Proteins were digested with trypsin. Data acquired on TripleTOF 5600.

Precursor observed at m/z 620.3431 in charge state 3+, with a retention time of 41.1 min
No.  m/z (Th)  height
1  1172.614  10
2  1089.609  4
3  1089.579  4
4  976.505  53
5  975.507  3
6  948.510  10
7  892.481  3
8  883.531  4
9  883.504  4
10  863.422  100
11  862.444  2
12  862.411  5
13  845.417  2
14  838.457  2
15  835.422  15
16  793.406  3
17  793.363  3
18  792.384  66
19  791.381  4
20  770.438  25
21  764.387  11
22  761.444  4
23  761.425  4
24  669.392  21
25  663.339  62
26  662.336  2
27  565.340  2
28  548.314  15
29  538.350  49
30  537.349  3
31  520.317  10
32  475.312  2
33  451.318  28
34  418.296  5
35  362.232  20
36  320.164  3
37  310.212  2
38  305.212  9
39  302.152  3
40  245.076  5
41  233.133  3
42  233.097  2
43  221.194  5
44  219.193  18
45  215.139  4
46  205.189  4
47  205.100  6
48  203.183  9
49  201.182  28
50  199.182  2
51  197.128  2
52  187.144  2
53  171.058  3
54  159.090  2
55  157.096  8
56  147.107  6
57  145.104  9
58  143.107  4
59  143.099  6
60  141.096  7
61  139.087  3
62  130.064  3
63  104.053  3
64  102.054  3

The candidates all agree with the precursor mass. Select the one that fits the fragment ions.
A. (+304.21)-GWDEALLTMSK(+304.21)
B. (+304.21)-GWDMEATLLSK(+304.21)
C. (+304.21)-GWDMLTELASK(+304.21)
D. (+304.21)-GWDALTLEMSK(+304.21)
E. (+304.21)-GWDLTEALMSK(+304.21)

The answer is A. Count of matched b and y ions: 12 for A, 5 for B, 5 for C, 7 for D and 6 for E.

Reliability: near certain, 99%
Labelled peaks: b(5) = 863.422, b(4) = 792.384, b(3) = 663.339, b(6) = 976.505, y(2) = 538.350, y(1) = 451.318, y(4) = 770.438, y(3) = 669.392, b(1) = 362.232, a(5) = 835.422, b(2) = 548.314, a(4) = 764.387, a(2) = 520.317, a(6) = 948.510, cleaved tag = 305.212, int TM-CO = 205.100, int DE = 245.076, int LT = 215.139, y(5) = 883.531, b(7) = 1089.579, imm M = 104.053, imm E = 102.054, int LT-H2O = 197.128, b(5)-H2O = 845.417, int LT-CO = 187.144, int TM = 233.097, imm W = 159.090